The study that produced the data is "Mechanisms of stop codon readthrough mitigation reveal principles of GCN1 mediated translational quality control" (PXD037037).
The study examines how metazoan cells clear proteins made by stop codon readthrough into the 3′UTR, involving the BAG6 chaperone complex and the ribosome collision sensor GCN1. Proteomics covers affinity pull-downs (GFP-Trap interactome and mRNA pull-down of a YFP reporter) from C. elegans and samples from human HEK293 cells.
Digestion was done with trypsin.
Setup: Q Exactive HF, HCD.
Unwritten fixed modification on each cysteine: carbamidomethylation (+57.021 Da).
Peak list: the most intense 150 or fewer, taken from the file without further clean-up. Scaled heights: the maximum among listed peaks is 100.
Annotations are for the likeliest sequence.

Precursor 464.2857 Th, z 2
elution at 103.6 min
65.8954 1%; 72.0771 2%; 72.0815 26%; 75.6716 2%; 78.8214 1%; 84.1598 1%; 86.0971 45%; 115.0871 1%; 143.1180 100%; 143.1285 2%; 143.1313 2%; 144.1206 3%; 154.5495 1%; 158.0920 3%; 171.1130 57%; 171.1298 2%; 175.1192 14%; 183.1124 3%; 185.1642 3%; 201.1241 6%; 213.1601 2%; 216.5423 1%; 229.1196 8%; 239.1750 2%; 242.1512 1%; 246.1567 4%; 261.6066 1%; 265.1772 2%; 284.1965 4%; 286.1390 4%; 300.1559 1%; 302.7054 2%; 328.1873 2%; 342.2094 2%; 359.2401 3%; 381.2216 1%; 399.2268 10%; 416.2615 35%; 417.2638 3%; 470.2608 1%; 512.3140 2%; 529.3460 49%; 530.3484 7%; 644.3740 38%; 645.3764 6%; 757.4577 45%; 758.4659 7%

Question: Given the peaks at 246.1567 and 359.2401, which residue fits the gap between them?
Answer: A residue mass of 113.0841, that of leucine or isoleucine (L/I), matches the observed gap of 113.0834.

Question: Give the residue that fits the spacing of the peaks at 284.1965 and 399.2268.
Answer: They sit 115.0303 apart, and that matches aspartate (D) (residue mass 115.0269).

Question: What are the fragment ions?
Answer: [(175.12, "y1 +R"), (246.16, "y2 +A"), (359.24, "y3 +L"), (416.26, "y4 +G"), (529.35, "y5 +I"), (265.18, "y5++"), (644.37, "y6 +D"), (757.46, "y7 +L"), (171.11, "b2 +AV"), (284.20, "b3 +L"), (399.23, "b4 +D"), (512.31, "b5 +I"), (158.09, "y1-NH3"), (143.12, "a2"), (185.16, "internal VL-CO"), (201.12, "internal LD-CO"), (213.16, "internal VL"), (229.12, "internal LD"), (242.15, "internal GLA"), (286.14, "internal DIG"), (328.19, "internal VLD"), (72.08, "imm. V"), (86.10, "imm. L/I"), (144.12, "a2 isotope"), (417.26, "y4 isotope"), (530.35, "y5 isotope"), (645.38, "y6 isotope"), (758.47, "y7 isotope")]

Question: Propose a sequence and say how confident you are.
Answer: AVLDIGLAR (99%)

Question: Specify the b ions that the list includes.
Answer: b2, b3, b4 and b5.

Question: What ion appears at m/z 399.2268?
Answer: The signal at m/z 399.2268 corresponds to b4, namely the first 4 residues (AVLD), charge 1+.

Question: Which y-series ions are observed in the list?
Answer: y1, y2, y3, y4, y5, y6 and y7.